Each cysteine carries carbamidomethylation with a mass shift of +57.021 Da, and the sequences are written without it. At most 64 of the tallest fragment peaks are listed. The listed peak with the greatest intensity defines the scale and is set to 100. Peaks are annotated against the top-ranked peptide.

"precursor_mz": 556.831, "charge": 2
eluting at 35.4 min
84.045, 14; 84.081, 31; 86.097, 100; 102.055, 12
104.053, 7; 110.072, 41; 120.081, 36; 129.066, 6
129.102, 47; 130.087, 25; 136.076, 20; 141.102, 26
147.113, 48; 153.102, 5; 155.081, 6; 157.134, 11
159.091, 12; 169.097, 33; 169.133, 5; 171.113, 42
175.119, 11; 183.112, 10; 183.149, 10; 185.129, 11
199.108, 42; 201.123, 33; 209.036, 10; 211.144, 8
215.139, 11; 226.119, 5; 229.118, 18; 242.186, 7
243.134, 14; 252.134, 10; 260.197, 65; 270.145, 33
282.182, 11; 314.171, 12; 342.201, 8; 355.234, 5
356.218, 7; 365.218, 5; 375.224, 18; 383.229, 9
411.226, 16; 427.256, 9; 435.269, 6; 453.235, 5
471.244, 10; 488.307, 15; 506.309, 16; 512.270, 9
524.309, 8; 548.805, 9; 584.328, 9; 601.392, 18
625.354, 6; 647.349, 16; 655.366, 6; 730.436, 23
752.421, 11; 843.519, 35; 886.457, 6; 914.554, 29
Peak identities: 86.097: immonium L/I | 260.197: y2 | 147.113: y1 | 129.102: y1-H2O | 171.113: a2 | 199.108: b2 | 843.519: y7 | 270.145: b3 | 201.123: int. LD-CO | 169.097: int. PA | 84.081: immonium K-NH3 | 914.554: y8 | 141.102: int. PA-CO | 130.087: y1-NH3 | 730.436: y6 | 229.118: int. LD | 375.224: y3 | 601.392: y5 | 411.226: int. PALE | 506.309: y9++ | 488.307: y4 | 243.134: int. LE | 84.045: immonium E-H2O | 314.171: int. ALE | 102.055: immonium E | 215.139: int. LE-CO | 157.134: int. AL-CO | 282.182: int. PAL | 185.129: int. AL | 252.134: b3-H2O | 471.244: int. EILD | 512.270: b5 | 383.229: b4 | 427.256: int. ALEI | 524.309: int. PALEI | 342.201: int. ILD | 356.218: int. LEI | 242.186: y2-H2O | 625.354: b6 | 355.234: a4 | 365.218: b4-H2O
Top hit: TPALEILDLK
Chance of being right: 0.99
Modified residues: none
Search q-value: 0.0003

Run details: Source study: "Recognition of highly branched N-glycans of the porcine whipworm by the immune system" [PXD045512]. Sample origin: Trichuris suis. Proteolysis: trypsin. For these measurements the instrument was Q Exactive.